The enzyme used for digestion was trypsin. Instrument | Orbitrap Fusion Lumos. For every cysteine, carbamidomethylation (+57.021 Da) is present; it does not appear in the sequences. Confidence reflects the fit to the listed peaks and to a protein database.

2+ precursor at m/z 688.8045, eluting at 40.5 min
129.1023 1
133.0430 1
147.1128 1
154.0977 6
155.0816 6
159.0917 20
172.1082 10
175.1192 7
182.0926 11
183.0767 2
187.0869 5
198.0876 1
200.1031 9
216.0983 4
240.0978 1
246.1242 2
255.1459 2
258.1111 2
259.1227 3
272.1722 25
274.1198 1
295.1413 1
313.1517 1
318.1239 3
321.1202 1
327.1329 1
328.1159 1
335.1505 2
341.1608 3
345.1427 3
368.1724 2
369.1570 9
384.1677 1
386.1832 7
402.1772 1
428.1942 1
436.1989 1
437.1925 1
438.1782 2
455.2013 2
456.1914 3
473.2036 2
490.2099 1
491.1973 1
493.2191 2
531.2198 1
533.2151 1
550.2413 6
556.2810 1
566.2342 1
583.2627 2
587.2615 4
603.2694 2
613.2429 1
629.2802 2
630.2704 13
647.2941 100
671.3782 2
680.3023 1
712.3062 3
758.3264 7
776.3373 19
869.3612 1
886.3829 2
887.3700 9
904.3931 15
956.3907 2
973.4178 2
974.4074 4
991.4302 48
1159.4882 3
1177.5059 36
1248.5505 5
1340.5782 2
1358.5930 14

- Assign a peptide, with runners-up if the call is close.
    QAWSQEPGGTCR (prob. 99%)

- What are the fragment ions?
  133.0430  Imm-C(cam)
155.0816  PG internal
159.0917  Imm-W
172.1082  a(2)
175.1192  y(1)
182.0926  b(2)-H2O
183.0767  b(2)-NH3
198.0876  SQ-H2O internal
200.1031  b(2)
216.0983  SQ internal
240.0978  QE-H2O internal
246.1242  WS-CO internal
258.1111  QE internal
274.1198  WS internal
313.1517  PGGT internal
318.1239  y(2)-NH3
327.1329  SQE-H2O internal
335.1505  y(2)
345.1427  SQE internal
368.1724  b(3)-H2O
369.1570  b(3)-NH3
384.1677  WSQ-H2O internal
386.1832  b(3)
402.1772  WSQ internal
436.1989  y(3)
455.2013  b(4)-H2O
456.1914  b(4)-NH3
493.2191  y(4)
531.2198  WSQE internal
533.2151  y(5)-NH3
550.2413  y(5)
583.2627  b(5)-H2O
629.2802  y(6)-H2O
630.2704  y(6)-NH3
647.2941  y(6)
712.3062  b(6)-H2O
758.3264  y(7)-H2O
776.3373  y(7)
886.3829  y(8)-H2O
887.3700  y(8)-NH3
904.3931  y(8)
973.4178  y(9)-H2O
974.4074  y(9)-NH3
991.4302  y(9)
1159.4882  y(10)-H2O
1177.5059  y(10)
1248.5505  y(11)

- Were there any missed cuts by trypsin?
  No, none.

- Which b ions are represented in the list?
  b2 and b3.

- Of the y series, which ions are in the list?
  y1, y2, y3, y4, y5, y6, y7, y8, y9, y10 and y11.